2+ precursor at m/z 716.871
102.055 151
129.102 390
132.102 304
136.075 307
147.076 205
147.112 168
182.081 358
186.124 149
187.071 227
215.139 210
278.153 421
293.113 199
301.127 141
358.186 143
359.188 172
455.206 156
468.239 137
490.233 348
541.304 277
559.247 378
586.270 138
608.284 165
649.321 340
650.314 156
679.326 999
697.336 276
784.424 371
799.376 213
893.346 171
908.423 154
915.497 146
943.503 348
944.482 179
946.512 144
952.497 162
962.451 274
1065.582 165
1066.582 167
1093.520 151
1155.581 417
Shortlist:
#1 ERNPVFSLPDMK: 90%
Modifications: none
Backbone bonds with an ion: 3 of 11
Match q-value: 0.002
Source protein: sulfate adenylyltransferase (SAMN02745219_03055, A0A1M6L4S9)
Residues: 408-419
Measured neutral mass: 1431.727 Da
Order not shown by the fragments: E1-L8, P9-D10
Identified fragments: 147.112 (y1) | 278.153 (y2) | 490.233 (y4) | 943.503 (b8) | 1155.581 (b10) | 129.102 (y1-18) | 102.055 (a1)

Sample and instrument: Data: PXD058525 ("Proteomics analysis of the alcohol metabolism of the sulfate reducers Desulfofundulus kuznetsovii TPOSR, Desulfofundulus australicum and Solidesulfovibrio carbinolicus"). Recorded for this sample: organism: Desulfofundulus kuznetsovii; strain: TPOSR; material: cells; genotype: wild type; treatment: electron donor: butanol; dose: 5 mM; medium: sulfate basal medium with cobalt and vitamin B12; time: mid-exponential phase; setting: 55 °C. The proteins were cleaved with trypsin. Which instrument and fragmentation? Orbitrap Exploris 480 and HCD.